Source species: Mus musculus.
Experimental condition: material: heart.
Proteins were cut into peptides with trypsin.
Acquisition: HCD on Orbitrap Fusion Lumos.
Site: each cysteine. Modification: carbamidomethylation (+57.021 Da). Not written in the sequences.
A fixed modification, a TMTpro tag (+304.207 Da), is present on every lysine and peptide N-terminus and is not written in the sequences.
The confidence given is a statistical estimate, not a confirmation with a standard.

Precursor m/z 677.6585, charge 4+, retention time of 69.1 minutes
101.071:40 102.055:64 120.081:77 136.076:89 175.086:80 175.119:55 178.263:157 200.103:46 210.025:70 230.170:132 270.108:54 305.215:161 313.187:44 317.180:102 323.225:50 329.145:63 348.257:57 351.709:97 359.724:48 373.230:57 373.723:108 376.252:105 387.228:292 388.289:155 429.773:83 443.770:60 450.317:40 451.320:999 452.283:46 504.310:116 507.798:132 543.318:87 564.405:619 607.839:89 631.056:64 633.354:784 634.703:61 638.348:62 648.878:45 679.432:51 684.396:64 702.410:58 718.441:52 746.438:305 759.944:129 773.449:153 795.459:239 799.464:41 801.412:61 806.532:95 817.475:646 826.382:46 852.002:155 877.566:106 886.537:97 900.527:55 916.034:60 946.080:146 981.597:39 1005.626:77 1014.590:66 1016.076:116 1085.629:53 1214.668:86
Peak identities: {"451.320": "y1 +K", "564.405": "y2 +L", "806.532": "y4 +EL", "877.566": "y5 +A", "1005.626": "y6 +Q", "946.080": "y12(2+)", "631.056": "y12(3+)", "981.597": "y13(2+) +A", "376.252": "b1 +A", "504.310": "b2 +Q", "633.354": "b3 +E", "746.438": "b4 +I", "817.475": "b5 +A", "759.944": "b9(2+)", "795.459": "b10(2+) +A", "852.002": "b11(2+) +I", "916.034": "b12(2+) +Q", "1016.076": "b14(2+) +AE", "799.464": "b5-18", "348.257": "a1", "718.441": "a4", "200.103": "int. QA", "270.108": "int. PGD", "313.187": "int. AIQ", "329.145": "int. QAE", "702.410": "int. PGDK", "773.449": "int. PGDKA", "886.537": "int. PGDKAI", "101.071": "imm. Q", "102.055": "imm. E", "305.215": "cleaved tag"}
First choice: AQEIAPGDKAIQAELLK - firm, 99%
Monoisotopic mass: 2706.6102 Da; Explained intensity: 68%; Species: Mus musculus